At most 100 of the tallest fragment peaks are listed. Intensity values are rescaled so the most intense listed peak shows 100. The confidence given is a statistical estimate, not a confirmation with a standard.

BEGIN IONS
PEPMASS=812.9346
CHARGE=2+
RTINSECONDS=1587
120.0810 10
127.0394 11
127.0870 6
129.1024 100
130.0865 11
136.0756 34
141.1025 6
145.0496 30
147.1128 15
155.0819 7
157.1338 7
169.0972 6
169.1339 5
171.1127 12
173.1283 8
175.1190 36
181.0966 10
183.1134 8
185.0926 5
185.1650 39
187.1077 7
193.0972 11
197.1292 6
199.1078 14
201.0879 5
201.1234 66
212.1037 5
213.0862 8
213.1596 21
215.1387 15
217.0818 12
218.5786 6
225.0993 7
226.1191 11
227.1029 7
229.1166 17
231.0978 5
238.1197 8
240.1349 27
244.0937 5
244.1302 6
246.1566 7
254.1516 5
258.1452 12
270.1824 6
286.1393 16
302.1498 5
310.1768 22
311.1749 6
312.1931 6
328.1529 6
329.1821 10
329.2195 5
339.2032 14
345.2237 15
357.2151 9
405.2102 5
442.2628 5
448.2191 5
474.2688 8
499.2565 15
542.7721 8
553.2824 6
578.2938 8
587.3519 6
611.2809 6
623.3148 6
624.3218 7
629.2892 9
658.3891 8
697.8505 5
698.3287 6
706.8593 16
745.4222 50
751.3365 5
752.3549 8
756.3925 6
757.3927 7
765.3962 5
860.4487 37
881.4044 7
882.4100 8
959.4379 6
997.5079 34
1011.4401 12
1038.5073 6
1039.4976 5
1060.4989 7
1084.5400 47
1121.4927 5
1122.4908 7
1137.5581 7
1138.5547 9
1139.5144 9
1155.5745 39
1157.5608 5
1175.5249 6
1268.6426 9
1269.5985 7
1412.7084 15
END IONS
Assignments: 175.1190 y1, 246.1566 y2, 345.2237 y3, 474.2688 y4, 587.3519 y5, 658.3891 y6, 745.4222 y7, 860.4487 y8, 997.5079 y9, 499.2565 y9++, 1084.5400 y10, 542.7721 y10++, 1155.5745 y11, 578.2938 y11++, 1412.7084 y14, 706.8593 y14++, 756.3925 y15++, 213.1596 b2, 270.1824 b3, 357.2151 b4, 1137.5581 y11-H2O, 1138.5547 y11-NH3, 697.8505 y14-H2O++, 339.2032 b4-H2O, 185.1650 a2, 329.2195 a4, 226.1191 int VGS-H2O, 240.1349 int GSL-H2O, 244.1302 int VGS, 258.1452 int GSL, 329.1821 int GSLA
Peptide call: LVGSLASHDSALEVAR - confident
PTMs: none
Formula: C69H117N21O24
Calculated monoisotopic mass: 1623.8580 Da
Error: -2.1 ppm
Bonds covered: 15 of 15
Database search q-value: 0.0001
Termini: one end was not made by the enzyme
Residues the ladder does not order: none

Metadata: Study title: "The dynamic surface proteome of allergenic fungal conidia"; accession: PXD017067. Sample details: organism: Alternaria alternata; material: resting conidia. The peptides come from proteins digested with trypsin. Mass spectrometer used: Q Exactive.